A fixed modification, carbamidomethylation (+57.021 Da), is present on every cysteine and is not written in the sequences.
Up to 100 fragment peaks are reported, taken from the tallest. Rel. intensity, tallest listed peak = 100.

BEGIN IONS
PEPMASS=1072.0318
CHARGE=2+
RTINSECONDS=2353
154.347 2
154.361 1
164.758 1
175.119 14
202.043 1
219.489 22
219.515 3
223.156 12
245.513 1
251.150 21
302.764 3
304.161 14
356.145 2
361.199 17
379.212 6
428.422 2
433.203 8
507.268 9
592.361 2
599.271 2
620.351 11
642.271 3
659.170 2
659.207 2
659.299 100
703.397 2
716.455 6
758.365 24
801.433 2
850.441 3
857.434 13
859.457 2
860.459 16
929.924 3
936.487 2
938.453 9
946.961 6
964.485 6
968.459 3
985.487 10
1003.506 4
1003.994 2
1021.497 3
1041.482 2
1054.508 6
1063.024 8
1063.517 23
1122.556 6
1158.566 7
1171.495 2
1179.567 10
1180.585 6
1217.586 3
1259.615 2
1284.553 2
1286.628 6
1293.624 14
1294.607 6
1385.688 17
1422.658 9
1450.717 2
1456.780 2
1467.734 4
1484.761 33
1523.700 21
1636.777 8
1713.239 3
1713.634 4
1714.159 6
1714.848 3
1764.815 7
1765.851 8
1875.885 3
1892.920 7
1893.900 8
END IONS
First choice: HLQQLTENGHQVVPEEER [almost certain, 99%]
Formula: C90H143N29O32
Calculated monoisotopic mass: 2142.0454 Da
Error: +1.7 ppm
Matched intensity: 76%
Cleavages seen: 16 of 17
From protein: Protein Obscurin (Obsc, A8DYP0)
Location: 3856-3873
Observed mass: 2142.049 Da
Interpreted peaks: 659.299 is y5, 1484.761 is b13, 758.365 is y6, 1063.517 is prec-NH3++, 251.150 is b2, 1523.700 is y13, 361.199 is b3-H2O, 1385.688 is b12, 304.161 is y2, 175.119 is y1, 1293.624 is y11, 857.434 is y7, 223.156 is a2, 620.351 is b5, 985.487 is y8, 1179.567 is y10, 938.453 is y16-NH3++, 507.268 is b4, 1422.658 is y12, 1636.777 is y14, 1063.024 is prec-H2O++, 433.203 is y3, 1158.566 is b10, 1892.920 is y16, 1286.628 is b11, 964.485 is b8, 946.961 is y16++, 1122.556 is y9, 379.212 is b3, 1003.506 is y17++, 1467.734 is b13-NH3, 1875.885 is y16-NH3, 642.271 is y5-NH3, 1021.497 is b9, 850.441 is b7, 968.459 is y8-NH3, 703.397 is b6-H2O, 936.487 is a8, 356.145 is int(PEE)

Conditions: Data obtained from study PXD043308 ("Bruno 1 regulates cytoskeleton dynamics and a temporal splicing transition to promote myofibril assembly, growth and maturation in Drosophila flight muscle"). The sample was taken from Drosophila melanogaster. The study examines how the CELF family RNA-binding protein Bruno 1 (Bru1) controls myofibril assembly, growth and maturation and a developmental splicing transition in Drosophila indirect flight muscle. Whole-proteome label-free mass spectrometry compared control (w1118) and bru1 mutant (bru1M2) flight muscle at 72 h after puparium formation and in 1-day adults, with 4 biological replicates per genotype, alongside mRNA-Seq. Sample conditions: material: flight muscle. The digestion used trypsin. Tandem mass spectra were obtained on Q Exactive HF by means of HCD fragmentation.